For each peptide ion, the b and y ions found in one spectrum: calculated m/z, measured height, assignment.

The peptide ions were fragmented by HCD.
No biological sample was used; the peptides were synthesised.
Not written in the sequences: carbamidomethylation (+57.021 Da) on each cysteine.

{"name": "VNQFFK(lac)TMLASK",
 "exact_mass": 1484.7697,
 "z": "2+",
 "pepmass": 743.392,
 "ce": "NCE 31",
 "Mz": [147.113, 214.119, 234.145, 305.182, 342.177, 418.266, 425.739, 489.246, 499.273, 549.307, 591.305, 626.823, 650.354, 850.470, 997.539, 1068.518, 1144.607, 1181.602, 1252.639, 1272.666, 1339.672],
 "abundance": [4290, 7021, 6182, 4626, 8608, 4734, 656, 1656, 4038, 3105, 1947, 320, 6963, 9775, 10000, 910, 9346, 113, 244, 2812, 487],
 "ion": ["y1", "b2", "y2", "y3", "b3", "y4", "y7²⁺", "b4", "y8²⁺", "y5", "b9²⁺", "b10²⁺", "y6", "y7", "y8", "b8", "y9", "b9", "b10", "y10", "b11"]}

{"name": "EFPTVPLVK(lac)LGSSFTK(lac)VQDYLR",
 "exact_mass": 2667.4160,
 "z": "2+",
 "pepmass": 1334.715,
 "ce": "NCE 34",
 "Mz": [175.119, 277.118, 288.203, 374.171, 451.266, 475.219, 566.293, 574.287, 694.352, 784.424, 793.415, 793.420, 893.473, 993.536, 1048.075, 1083.609, 1094.584, 1241.652, 1328.684, 1415.717, 1472.738, 1585.822, 1785.938, 1885.007, 1998.091],
 "abundance": [1326, 1992, 410, 359, 4275, 469, 1077, 857, 1738, 306, 1598, 1598, 172, 1367, 905, 165, 1445, 1456, 2144, 2458, 10000, 5615, 4485, 1224, 485],
 "ion": ["y1", "b2", "y2", "b3", "y3", "b4", "y4", "b5", "y5", "b7", "y13²⁺", "y6", "y14²⁺", "y7", "y17²⁺", "b9", "y8", "y9", "y10", "y11", "y12", "y13", "y14", "y15", "y16"]}

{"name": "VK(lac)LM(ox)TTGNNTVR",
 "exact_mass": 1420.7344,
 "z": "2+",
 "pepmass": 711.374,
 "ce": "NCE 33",
 "Mz": [175.119, 274.187, 300.192, 375.235, 413.276, 489.278, 505.240, 560.311, 561.782, 603.321, 660.342, 661.359, 661.840, 761.390, 762.407, 862.438, 1009.473, 1122.557, 1322.673],
 "abundance": [1554, 522, 10000, 392, 2920, 574, 379, 490, 258, 489, 3494, 916, 331, 4053, 1055, 8330, 5410, 8301, 257],
 "ion": ["y1", "y2", "b2", "y3", "b3", "y4", "y9²⁺", "b4", "y10²⁺", "y5", "y6", "b5", "y11²⁺", "y7", "b6", "y8", "y9", "y10", "y11"]}

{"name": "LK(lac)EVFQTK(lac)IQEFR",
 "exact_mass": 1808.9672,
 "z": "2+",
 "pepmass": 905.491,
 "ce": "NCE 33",
 "Mz": [175.119, 314.207, 322.187, 443.250, 451.230, 542.318, 579.289, 692.373, 892.489, 993.536, 1121.595, 1268.663, 1367.732, 1496.774],
 "abundance": [2969, 7397, 2322, 6548, 1072, 1315, 2056, 2140, 2076, 4263, 5005, 10000, 5054, 7637],
 "ion": ["y1", "b2", "y2", "b3", "y3", "b4", "y4", "y5", "y6", "y7", "y8", "y9", "y10", "y11"]}

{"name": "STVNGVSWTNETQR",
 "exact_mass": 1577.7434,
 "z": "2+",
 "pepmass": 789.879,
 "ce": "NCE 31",
 "Mz": [175.119, 189.087, 288.155, 303.178, 402.198, 404.225, 459.220, 511.239, 533.268, 558.288, 646.305, 647.311, 746.363, 748.358, 934.438, 1021.470, 1046.490, 1120.538, 1177.560, 1276.580, 1291.603, 1390.671, 1404.639],
 "abundance": [1667, 2363, 645, 508, 306, 1132, 952, 227, 446, 262, 280, 1525, 17, 3154, 2568, 10000, 124, 1133, 2008, 51, 1864, 205, 71],
 "ion": ["y1", "b2", "b3", "y2", "b4", "y3", "b5", "y8²⁺", "y4", "b6", "y11²⁺", "y5", "y13²⁺", "y6", "y7", "y8", "b10", "y9", "y10", "b12", "y11", "y12", "b13"]}

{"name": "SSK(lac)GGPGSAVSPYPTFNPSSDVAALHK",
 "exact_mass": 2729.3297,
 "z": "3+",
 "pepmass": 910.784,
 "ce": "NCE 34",
 "Mz": [147.113, 175.071, 284.172, 375.187, 397.256, 432.209, 468.293, 489.230, 512.775, 539.330, 569.796, 586.283, 638.398, 643.305, 723.349, 742.381, 753.425, 801.374, 823.912, 840.457, 872.439, 900.442, 902.431, 915.955, 927.489, 987.474, 1024.542, 1084.527, 1121.561, 1138.585, 1247.590, 1285.654, 1386.701, 1483.754, 1646.817, 1706.802, 1743.870, 1830.902],
 "abundance": [808, 172, 2708, 1240, 922, 472, 1211, 465, 1730, 1560, 284, 235, 1388, 457, 159, 2737, 457, 890, 403, 1163, 534, 829, 479, 539, 1814, 687, 10000, 273, 1282, 3540, 1615, 1554, 878, 3936, 340, 186, 1188, 338],
 "ion": ["y1", "b2", "y2", "b3", "y3", "b4", "y4", "b5", "y10²⁺", "y5", "y11²⁺", "b6", "y6", "b7", "b15²⁺", "y14²⁺", "y7", "b9", "y15²⁺", "y8", "y16²⁺", "b10", "b18²⁺", "y17²⁺", "y9", "b11", "y10", "b12", "y22²⁺", "y11", "b13", "y12", "y13", "y14", "y15", "b17", "y16", "y17"]}

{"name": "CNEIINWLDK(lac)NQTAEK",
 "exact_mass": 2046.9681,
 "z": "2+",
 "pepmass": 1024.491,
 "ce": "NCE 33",
 "Mz": [147.113, 276.155, 347.193, 448.240, 576.299, 690.342, 744.334, 890.458, 1005.485, 1118.569, 1304.648, 1418.691, 1531.775, 1600.742, 1644.859, 1773.902],
 "abundance": [2109, 1672, 2477, 4924, 3193, 6035, 305, 6626, 10000, 9629, 6274, 9136, 5508, 410, 1167, 261],
 "ion": ["y1", "y2", "y3", "y4", "y5", "y6", "b6", "y7", "y8", "y9", "y10", "y11", "y12", "b12", "y13", "y14"]}

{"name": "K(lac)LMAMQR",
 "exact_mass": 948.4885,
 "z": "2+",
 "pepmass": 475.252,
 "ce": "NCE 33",
 "Mz": [175.119, 303.178, 314.207, 434.218, 445.248, 505.255, 516.285, 636.296, 749.380],
 "abundance": [1287, 395, 1206, 812, 692, 2764, 90, 10000, 3386],
 "ion": ["y1", "y2", "b2", "y3", "b3", "y4", "b4", "y5", "y6"]}

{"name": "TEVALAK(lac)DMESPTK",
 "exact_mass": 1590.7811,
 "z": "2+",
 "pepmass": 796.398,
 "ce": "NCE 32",
 "Mz": [147.113, 231.098, 248.160, 330.166, 345.213, 401.203, 432.245, 504.239, 514.287, 539.758, 561.288, 585.324, 596.300, 681.353, 692.328, 785.440, 807.355, 900.467, 1007.471, 1078.509, 1160.550, 1191.593, 1247.582, 1262.630, 1361.698],
 "abundance": [901, 10000, 408, 5293, 3323, 3115, 3262, 161, 759, 327, 574, 522, 174, 154, 1594, 80, 2878, 94, 3367, 5669, 48, 3523, 80, 3413, 900],
 "ion": ["y1", "b2", "y2", "b3", "y3", "b4", "y4", "y8²⁺", "b5", "y9²⁺", "y5", "b6", "y10²⁺", "y12²⁺", "y6", "b7", "y7", "b8", "y8", "y9", "b10", "y10", "b11", "y11", "y12"]}

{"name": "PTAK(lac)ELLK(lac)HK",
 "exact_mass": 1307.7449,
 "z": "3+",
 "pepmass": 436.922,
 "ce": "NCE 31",
 "Mz": [142.589, 147.113, 199.108, 235.634, 242.648, 270.145, 284.172, 299.190, 300.155, 355.732, 356.697, 413.239, 470.261, 484.288, 513.297, 520.311, 555.830, 581.827, 597.372, 599.304, 606.353, 710.456, 712.388, 825.472, 839.499, 1025.588, 1039.615, 1110.652],
 "abundance": [44, 7183, 2651, 750, 539, 3923, 5801, 2325, 1656, 2549, 296, 392, 3357, 9126, 269, 4766, 4265, 780, 10000, 7280, 6533, 2759, 2703, 402, 3135, 73, 1266, 158],
 "ion": ["y2²⁺", "y1", "b2", "b4²⁺", "y3²⁺", "b3", "y2", "y4²⁺", "b5²⁺", "y5²⁺", "b6²⁺", "b7²⁺", "b4", "y3", "b8²⁺", "y7²⁺", "y8²⁺", "b9²⁺", "y4", "b5", "y9²⁺", "y5", "b6", "b7", "y6", "b8", "y7", "y8"]}

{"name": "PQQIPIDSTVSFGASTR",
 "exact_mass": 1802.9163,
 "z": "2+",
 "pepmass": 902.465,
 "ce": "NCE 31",
 "Mz": [175.119, 226.119, 276.167, 354.177, 363.199, 434.236, 467.261, 491.257, 564.314, 669.338, 677.398, 725.358, 789.910, 824.426, 879.457, 1012.506, 1127.533, 1240.617, 1337.670, 1450.754, 1578.812, 1629.812],
 "abundance": [1443, 3906, 57, 10000, 375, 215, 1687, 443, 47, 244, 107, 506, 113, 396, 239, 1395, 964, 179, 6567, 753, 470, 80],
 "ion": ["y1", "b2", "y2", "b3", "y3", "y4", "b4", "y5", "b5", "y13²⁺", "b6", "y7", "y15²⁺", "y8", "b8", "y10", "y11", "y12", "y13", "y14", "y15", "b16"]}

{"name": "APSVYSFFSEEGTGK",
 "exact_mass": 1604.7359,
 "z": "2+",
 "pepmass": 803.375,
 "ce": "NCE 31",
 "Mz": [147.113, 169.097, 204.134, 256.129, 305.182, 355.198, 362.203, 491.246, 501.232, 518.261, 605.293, 620.289, 626.280, 707.321, 752.361, 767.857, 854.389, 1001.457, 1088.490, 1251.553, 1301.568, 1350.621, 1437.653, 1459.638, 1534.706],
 "abundance": [5283, 8081, 2339, 7197, 1188, 3723, 4658, 3750, 255, 1740, 1031, 1541, 134, 5088, 814, 974, 4480, 3616, 7148, 10000, 99, 1365, 2681, 198, 49],
 "ion": ["y1", "b2", "y2", "b3", "y3", "b4", "y4", "y5", "y9²⁺", "b5", "b6", "y6", "y11²⁺", "y7", "b7", "y14²⁺", "y8", "y9", "y10", "y11", "b12", "y12", "y13", "b14", "y14"]}

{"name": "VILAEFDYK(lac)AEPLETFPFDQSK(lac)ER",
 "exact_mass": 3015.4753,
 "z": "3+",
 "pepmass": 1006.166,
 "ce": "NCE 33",
 "Mz": [175.119, 213.160, 304.162, 326.244, 397.281, 504.278, 526.324, 539.762, 591.310, 613.296, 673.392, 719.368, 788.419, 833.410, 834.395, 951.482, 981.464, 1078.516, 1151.598, 1222.635, 1225.585, 1326.632, 1351.678, 1455.675, 1665.812, 1794.854],
 "abundance": [934, 1311, 182, 467, 366, 252, 252, 1415, 561, 393, 173, 1534, 365, 250, 867, 416, 1157, 10000, 408, 306, 1525, 1356, 308, 778, 702, 157],
 "ion": ["y1", "b2", "y2", "b3", "b4", "y3", "b5", "y8²⁺", "y4", "y9²⁺", "b6", "y5", "b7", "y13²⁺", "y6", "b8", "y7", "y8", "b9", "b10", "y9", "y10", "b11", "y11", "y13", "y14"]}

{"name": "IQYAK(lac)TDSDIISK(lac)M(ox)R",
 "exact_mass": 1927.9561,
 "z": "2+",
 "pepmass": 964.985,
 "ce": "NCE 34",
 "Mz": [175.119, 242.150, 322.154, 405.213, 476.250, 522.270, 609.302, 676.366, 722.387, 835.471, 950.498, 1037.530, 1152.557, 1253.604, 1453.720, 1524.757, 1687.821],
 "abundance": [1387, 10000, 375, 4270, 1176, 727, 3506, 366, 2439, 1249, 732, 2190, 2089, 4871, 1681, 1497, 1656],
 "ion": ["y1", "b2", "y2", "b3", "b4", "y3", "y4", "b5", "y5", "y6", "y7", "y8", "y9", "y10", "y11", "y12", "y13"]}